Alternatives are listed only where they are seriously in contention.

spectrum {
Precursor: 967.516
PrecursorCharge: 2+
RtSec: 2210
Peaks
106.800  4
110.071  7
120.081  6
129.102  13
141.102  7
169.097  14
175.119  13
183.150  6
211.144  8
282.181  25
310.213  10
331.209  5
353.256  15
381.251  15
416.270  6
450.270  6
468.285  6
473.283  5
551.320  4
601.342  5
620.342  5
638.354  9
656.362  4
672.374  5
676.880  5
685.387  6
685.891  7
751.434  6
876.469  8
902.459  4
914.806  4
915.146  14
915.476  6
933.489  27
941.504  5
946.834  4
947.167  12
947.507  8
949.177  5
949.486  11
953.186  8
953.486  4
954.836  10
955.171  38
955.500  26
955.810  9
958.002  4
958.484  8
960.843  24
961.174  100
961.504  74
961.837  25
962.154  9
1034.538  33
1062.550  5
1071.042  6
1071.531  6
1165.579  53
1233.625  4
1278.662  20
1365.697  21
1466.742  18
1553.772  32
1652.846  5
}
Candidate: APLVSTSIMTGGFAQAAGVR [very high, 99%]
Mods: none
Calculated monoisotopic mass: 1933.0091 Da
Bonds covered: 15 of 19
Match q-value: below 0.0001
Protein: Histidinol dehydrogenase (Amuc_1714, B2UMH6)
Position in protein: 134-153
Observed mass: 1933.017 Da
Peak annotations: immonium F (120.081), a2 (141.102), b2 (169.097), y1 (175.119), int PL-CO (183.150), int PL (211.144), b3 (282.181), int PLV (310.213), y3 (331.209), a4 (353.256), b4 (381.251), b5-H2O (450.270), b5 (468.285), y5 (473.283), b6-H2O (551.320), y6 (601.342), b7-H2O (638.354), b7 (656.362), y7 (672.374), b8-H2O (751.434), y9 (876.469), y10 (933.489), y11 (1034.538), y12 (1165.579), y13 (1278.662), y14 (1365.697), y15 (1466.742), y16 (1553.772), y17 (1652.846)

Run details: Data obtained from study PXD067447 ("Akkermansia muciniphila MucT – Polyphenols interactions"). Sample source (organism): Akkermansia muciniphila ATCC BAA-835. Recorded for this sample: strain: MucT (ATCC BAA-835); material: cells; medium: basal medium; treatment: vehicle control; time: 21 h. For digestion, trypsin was used. The instrument in this experiment was Orbitrap Exploris 480; ions were fragmented by HCD.